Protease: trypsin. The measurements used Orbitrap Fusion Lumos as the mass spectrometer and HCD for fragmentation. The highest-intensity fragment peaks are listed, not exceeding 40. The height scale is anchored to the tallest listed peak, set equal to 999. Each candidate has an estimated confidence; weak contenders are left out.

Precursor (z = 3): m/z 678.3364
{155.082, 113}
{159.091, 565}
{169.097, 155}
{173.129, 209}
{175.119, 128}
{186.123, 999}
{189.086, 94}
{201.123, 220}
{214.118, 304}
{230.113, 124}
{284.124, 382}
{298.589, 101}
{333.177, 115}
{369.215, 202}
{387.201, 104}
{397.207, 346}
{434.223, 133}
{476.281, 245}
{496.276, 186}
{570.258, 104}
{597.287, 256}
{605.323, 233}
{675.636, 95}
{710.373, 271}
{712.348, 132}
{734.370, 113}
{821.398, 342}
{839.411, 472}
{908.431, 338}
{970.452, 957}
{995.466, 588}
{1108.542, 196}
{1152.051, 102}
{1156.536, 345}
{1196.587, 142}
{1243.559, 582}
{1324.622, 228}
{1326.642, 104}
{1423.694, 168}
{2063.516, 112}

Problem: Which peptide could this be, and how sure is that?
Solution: NVPGEIVESLSSSEESITR
Assignment confidence: 0.99

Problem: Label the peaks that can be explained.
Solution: 186.123 -> a2, 995.466 -> y9, 284.124 -> internal-PGE, 397.207 -> internal-PGEI, 821.398 -> y7, 908.431 -> y8, 214.118 -> b2, 476.281 -> y4, 605.323 -> y5, 1324.622 -> y12, 1108.542 -> y10, 496.276 -> internal-PGEIV, 1423.694 -> y13, 712.348 -> y13(2+), 175.119 -> y1, 734.370 -> y6

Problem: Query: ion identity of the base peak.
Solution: You are looking at a2 at m/z 186.123, which corresponds to the first 2 residues (NV), charge 1+, minus CO.

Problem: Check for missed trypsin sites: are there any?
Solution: No, none.